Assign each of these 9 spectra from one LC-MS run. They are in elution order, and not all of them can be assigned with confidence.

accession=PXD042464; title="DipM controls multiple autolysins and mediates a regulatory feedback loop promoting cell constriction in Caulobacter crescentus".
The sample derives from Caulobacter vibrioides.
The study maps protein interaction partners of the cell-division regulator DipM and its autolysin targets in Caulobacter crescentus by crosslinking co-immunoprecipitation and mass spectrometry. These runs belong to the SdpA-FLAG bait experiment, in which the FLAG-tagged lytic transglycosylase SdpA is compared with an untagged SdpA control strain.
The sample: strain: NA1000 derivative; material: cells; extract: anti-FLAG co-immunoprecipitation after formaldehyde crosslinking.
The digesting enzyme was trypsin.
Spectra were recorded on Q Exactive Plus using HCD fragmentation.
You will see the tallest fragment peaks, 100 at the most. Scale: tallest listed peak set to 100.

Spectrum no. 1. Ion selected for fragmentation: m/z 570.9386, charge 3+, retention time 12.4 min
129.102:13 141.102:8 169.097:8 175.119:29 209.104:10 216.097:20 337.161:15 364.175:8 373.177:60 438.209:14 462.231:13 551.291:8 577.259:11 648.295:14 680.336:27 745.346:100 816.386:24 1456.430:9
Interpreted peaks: 175.119 -> y1 +R; 462.231 -> y4 +TAD; 577.259 -> y5 +D; 648.295 -> y6 +A; 745.346 -> y7 +P; 373.177 -> y7 2+; 816.386 -> y8 +A; 209.104 -> b2 +AH; 337.161 -> b3 +Q; 438.209 -> b4 +T; 551.291 -> b5 +I; 680.336 -> b6 +E; 364.175 -> y7-H2O 2+; 141.102 -> int. AP-CO; 169.097 -> int. AP; 216.097 -> int. SQ
Peptide call: AHQTIESQAPADTADR, probability 0.99

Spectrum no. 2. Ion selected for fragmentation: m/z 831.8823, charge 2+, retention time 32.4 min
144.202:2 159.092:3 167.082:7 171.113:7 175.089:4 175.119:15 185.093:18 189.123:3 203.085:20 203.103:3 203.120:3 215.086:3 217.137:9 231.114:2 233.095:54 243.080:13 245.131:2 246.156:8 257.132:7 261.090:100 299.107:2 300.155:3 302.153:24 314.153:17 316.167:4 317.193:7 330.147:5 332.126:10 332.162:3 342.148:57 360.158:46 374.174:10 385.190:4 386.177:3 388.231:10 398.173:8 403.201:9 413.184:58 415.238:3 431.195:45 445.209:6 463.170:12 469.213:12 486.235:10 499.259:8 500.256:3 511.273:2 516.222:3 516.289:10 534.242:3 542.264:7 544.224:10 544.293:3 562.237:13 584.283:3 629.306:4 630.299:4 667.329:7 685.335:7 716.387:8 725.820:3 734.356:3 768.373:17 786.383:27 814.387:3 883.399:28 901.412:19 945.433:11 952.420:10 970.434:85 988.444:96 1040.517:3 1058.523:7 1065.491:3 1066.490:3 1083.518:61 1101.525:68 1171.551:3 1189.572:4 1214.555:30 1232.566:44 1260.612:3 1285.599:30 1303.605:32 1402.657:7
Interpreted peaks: -
Peptide call: not identified

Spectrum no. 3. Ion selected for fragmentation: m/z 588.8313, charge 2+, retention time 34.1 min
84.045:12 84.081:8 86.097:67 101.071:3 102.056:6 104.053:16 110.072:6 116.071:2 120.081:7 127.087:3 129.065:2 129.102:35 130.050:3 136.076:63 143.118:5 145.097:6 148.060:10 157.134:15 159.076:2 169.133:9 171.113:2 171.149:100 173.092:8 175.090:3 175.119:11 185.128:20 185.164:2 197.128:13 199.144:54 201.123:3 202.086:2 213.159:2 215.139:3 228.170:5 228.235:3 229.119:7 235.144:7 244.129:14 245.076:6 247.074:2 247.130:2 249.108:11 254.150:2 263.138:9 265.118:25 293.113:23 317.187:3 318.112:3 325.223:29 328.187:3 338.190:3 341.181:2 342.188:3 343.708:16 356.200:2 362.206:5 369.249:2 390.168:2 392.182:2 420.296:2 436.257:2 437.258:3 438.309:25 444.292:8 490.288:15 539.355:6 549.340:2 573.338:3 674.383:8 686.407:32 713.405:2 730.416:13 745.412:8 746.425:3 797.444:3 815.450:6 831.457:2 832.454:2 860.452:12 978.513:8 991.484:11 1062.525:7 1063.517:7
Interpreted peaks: 148.060 -> y1 +E; 249.108 -> y2 +T; 490.288 -> y4 +KI; 686.407 -> y6 +PV; 343.708 -> y6 2+; 978.513 -> y8 +YE; 199.144 -> b2 +VV; 362.206 -> b3 +Y; 130.050 -> y1-H2O; 171.149 -> a2; 169.133 -> int. PV-CO; 197.128 -> int. PV; 215.139 -> int. IT; 228.170 -> int. VK; 235.144 -> int. VY-CO; 263.138 -> int. VY; 265.118 -> int. YE-CO; 293.113 -> int. YE; 325.223 -> int. PVK; 390.168 -> int. YEP; 392.182 -> int. VYE; 438.309 -> int. PVKI; 539.355 -> int. PVKIT; 84.045 -> Imm-E-H2O; 84.081 -> Imm-K-NH3; 86.097 -> Imm-L/I; 102.056 -> Imm-E; 136.076 -> Imm-Y
Peptide call: VVYEPVKITE, probability 0.99

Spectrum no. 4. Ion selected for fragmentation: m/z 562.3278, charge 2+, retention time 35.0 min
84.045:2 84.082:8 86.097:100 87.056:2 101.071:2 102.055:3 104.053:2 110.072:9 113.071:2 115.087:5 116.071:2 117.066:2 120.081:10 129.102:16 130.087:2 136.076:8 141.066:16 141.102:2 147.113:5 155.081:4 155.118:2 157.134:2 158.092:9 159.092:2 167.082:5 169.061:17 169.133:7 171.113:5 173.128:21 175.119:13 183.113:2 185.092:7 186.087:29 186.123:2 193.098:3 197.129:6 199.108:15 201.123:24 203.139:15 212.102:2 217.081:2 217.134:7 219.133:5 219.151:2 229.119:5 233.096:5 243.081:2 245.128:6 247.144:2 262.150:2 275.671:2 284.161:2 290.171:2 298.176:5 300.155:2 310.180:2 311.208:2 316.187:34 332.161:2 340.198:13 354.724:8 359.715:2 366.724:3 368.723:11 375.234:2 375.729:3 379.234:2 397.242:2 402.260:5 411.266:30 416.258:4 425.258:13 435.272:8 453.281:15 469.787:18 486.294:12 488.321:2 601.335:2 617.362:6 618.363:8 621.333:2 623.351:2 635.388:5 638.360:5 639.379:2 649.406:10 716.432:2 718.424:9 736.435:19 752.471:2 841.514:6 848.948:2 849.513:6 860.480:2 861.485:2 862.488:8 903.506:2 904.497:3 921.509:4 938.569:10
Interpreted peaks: 203.139 -> y2 +IA; 290.171 -> y3 +S; 486.294 -> y5 +PV; 841.514 -> y9; 938.569 -> y10 +P; 469.787 -> y10 2+; 186.087 -> b2 +AN; 638.360 -> b7; 921.509 -> b10 +PVS; 169.061 -> b2-NH3; 621.333 -> b7-NH3; 903.506 -> b10-H2O; 904.497 -> b10-NH3; 158.092 -> a2; 212.102 -> int. PGG; 284.161 -> int. PVS; 340.198 -> int. PGGK; 397.242 -> int. LPVS; 453.281 -> int. PGGKL; 84.082 -> Imm-K-NH3; 86.097 -> Imm-L/I; 87.056 -> Imm-N
Peptide call: ANPGGKLPVSIA, probability 0.55

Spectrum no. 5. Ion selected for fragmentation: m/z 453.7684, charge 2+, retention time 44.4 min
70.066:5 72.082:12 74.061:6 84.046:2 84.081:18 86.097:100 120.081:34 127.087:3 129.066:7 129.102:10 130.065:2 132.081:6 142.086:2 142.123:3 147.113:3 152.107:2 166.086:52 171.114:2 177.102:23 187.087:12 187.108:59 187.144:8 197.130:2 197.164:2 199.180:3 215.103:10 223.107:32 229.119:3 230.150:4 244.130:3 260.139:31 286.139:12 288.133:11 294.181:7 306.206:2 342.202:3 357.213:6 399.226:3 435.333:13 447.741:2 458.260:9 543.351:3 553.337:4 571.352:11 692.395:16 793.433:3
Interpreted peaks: 166.086 -> y1 +F; 223.107 -> y2 +G; 692.395 -> y6; 458.260 -> b4; 197.130 -> b2-H2O; 553.337 -> b5-H2O; 187.144 -> a2; 171.114 -> int. IG; 229.119 -> int. DL; 230.150 -> int. TK; 244.130 -> int. KD; 342.202 -> int. DLI; 357.213 -> int. KDL; 399.226 -> int. DLIG; 74.061 -> Imm-T; 84.081 -> Imm-K-NH3; 86.097 -> Imm-L/I; 120.081 -> Imm-F
Peptide call: LTKDLIGF, probability 0.99

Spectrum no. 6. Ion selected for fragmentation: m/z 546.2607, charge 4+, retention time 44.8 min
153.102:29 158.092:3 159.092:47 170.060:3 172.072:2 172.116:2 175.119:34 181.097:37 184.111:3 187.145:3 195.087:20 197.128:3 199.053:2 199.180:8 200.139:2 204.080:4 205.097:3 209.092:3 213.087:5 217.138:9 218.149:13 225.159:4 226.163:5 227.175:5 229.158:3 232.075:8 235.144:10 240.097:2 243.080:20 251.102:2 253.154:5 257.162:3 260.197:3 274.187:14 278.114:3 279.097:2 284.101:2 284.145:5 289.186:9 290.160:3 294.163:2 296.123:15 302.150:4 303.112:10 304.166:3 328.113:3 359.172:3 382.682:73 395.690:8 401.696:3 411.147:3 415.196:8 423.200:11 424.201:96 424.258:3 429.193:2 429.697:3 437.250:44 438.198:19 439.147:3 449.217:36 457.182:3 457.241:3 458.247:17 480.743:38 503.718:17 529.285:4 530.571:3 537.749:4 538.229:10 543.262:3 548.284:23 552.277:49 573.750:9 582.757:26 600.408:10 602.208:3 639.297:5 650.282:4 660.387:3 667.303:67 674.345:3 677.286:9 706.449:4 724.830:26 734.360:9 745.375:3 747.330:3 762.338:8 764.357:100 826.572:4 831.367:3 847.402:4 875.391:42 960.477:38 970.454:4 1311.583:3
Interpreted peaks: 218.149 -> y2 +AK; 289.186 -> y3 +A; 449.217 -> y4 +C[Carbamidomethyl]; 548.284 -> y5 +V; 734.360 -> y6 +W; 195.087 -> b2 +HG; 423.200 -> b4 +LD; 538.229 -> b5 +N[Deamidated]; 429.193 -> b7 2+ +YR; 582.757 -> b10 2+ +GYS; 639.297 -> b11 2+ +L; 724.830 -> b13 2+ +GN; 200.139 -> y2-H2O; 359.172 -> y6-NH3 2+; 831.367 -> y7-NH3; 290.160 -> b3-H2O; 573.750 -> b10-H2O 2+; 303.112 -> int. C[Carbamidomethyl]AA; 159.092 -> Imm-W
Peptide call: HGLDN[Deamidated]YRGYSLGNWVC[Carbamidomethyl]AAK, probability 0.98

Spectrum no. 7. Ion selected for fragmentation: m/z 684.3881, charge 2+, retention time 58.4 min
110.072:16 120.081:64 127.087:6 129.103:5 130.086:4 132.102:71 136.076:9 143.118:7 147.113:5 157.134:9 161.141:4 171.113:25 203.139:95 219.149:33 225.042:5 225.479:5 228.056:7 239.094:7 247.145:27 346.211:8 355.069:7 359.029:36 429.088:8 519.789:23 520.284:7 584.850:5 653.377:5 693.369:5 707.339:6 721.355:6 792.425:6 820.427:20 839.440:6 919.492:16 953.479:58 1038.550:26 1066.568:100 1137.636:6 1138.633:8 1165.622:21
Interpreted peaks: 132.102 -> y1 +L; 203.139 -> y2 +A; 247.145 -> b2 +FV; 346.211 -> b3 +V; 653.377 -> b6 +LGH; 839.440 -> b8 +GE; 953.479 -> b10 +GG; 1066.568 -> b11 +L; 219.149 -> a2; 143.118 -> int. LG-CO; 171.113 -> int. LG; 110.072 -> Imm-H; 120.081 -> Imm-F
Peptide call: FVVLGHGEGGLVAL, probability 0.99

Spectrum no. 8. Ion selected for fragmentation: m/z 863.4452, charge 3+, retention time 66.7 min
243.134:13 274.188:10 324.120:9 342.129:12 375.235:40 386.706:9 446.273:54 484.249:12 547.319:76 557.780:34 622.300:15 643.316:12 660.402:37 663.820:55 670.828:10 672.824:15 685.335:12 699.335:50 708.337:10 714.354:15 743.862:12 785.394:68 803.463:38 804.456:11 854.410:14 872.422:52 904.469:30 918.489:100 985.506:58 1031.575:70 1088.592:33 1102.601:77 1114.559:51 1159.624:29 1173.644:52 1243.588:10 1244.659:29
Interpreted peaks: 274.188 -> y2 +VR; 375.235 -> y3 +T; 446.273 -> y4 +A; 547.319 -> y5 +T; 660.402 -> y6 +L; 803.463 -> y7 +E[Methyl]; 918.489 -> y8 +D; 1031.575 -> y9 +L; 1102.601 -> y10 +A; 1173.644 -> y11 +A; 643.316 -> b5; 714.354 -> b6 +A; 785.394 -> b7 +A; 872.422 -> b8 +S; 985.506 -> b9 +L; 1114.559 -> b10 +E; 557.780 -> b10 2+; 1243.588 -> b11 +E; 622.300 -> b11 2+; 672.824 -> b12 2+ +T; 708.337 -> b13 2+ +A; 743.862 -> b14 2+ +A; 854.410 -> b8-H2O; 484.249 -> b9-H2O 2+; 663.820 -> b12-H2O 2+; 699.335 -> b13-H2O 2+; 243.134 -> int. LE
Peptide call: RTEQQAASLEETAAALDE[Methyl]LTATVR, probability 0.90

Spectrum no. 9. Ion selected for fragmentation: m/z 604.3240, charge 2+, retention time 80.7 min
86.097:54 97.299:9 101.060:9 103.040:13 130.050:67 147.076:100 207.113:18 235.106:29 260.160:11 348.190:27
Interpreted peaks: 147.076 -> y1 +Q; 260.160 -> y2 +L; 235.106 -> b2 +SF; 348.190 -> b3 +L; 130.050 -> y1-NH3; 207.113 -> a2; 86.097 -> Imm-L/I
Peptide call: SFLLQMIDLQ, probability 0.80